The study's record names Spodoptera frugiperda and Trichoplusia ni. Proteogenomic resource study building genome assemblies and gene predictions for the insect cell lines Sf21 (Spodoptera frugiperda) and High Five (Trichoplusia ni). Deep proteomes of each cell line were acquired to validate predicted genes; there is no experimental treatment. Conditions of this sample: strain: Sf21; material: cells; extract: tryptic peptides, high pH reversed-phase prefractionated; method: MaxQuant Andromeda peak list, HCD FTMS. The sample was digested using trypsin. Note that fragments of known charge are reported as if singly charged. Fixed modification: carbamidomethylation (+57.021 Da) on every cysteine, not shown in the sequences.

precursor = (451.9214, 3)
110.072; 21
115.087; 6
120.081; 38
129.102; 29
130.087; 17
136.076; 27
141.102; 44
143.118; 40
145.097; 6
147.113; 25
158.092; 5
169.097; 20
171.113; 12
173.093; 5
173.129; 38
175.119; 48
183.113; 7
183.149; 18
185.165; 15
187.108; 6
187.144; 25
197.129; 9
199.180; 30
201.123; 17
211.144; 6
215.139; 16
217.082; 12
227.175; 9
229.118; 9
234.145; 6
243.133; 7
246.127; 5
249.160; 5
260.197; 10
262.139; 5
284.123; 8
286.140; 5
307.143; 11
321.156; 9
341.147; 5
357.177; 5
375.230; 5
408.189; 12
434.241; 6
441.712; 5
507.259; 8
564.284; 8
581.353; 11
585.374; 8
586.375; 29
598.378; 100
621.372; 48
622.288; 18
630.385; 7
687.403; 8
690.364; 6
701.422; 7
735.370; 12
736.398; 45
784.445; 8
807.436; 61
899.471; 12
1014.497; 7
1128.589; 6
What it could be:
1. LLLDDADPAVRR, probability 99%
Modifications: none | Chemical formula: C58H100N18O19 | Calculated mass: 1352.7412 Da | Mass error: +0.9 ppm | Explained intensity: 22% | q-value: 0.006 | Observed mass: 1352.742 Da | Stretches of unproven order: A6-D7, P8-R11
Assigned peaks:
598.378  y5
175.119  y1
199.180  a2
899.471  y8
581.353  y5-NH3
227.175  b2
784.445  y7
284.123  internal ADP
1014.497  y9
158.092  y1-NH3